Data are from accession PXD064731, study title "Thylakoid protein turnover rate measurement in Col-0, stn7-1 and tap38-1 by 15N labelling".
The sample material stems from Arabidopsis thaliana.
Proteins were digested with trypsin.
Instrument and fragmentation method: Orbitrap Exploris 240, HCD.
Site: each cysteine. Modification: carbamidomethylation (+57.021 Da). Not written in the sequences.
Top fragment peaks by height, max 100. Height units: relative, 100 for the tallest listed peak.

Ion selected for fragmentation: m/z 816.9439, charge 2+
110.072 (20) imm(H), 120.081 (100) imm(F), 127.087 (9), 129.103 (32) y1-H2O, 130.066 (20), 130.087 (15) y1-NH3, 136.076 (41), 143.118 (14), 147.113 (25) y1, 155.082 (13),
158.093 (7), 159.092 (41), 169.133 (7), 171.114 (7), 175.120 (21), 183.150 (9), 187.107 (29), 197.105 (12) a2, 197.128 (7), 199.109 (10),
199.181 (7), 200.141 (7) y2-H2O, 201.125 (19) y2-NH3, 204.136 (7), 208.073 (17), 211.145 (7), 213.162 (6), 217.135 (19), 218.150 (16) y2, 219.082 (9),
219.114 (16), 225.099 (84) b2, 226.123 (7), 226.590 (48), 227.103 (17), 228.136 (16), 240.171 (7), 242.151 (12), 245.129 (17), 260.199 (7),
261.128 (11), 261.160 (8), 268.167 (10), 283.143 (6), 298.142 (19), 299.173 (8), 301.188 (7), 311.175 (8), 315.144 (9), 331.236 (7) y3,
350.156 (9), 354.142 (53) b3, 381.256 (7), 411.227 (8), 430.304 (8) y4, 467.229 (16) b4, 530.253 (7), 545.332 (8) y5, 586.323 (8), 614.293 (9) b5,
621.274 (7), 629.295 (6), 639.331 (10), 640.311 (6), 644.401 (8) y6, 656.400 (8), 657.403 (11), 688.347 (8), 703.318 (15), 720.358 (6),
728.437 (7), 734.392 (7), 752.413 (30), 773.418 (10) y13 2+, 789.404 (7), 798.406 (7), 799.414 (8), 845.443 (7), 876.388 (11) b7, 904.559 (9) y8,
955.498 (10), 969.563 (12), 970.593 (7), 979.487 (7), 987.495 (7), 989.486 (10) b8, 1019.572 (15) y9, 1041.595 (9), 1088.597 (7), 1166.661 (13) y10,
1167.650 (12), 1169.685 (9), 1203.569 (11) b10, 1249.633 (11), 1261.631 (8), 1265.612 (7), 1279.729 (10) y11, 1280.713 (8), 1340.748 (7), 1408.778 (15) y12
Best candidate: SHELFDFIVDVLAK
Chance of being right: 0.99
Calculated mass: 1631.8559 Da; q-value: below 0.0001; Observed mass: 1631.873 Da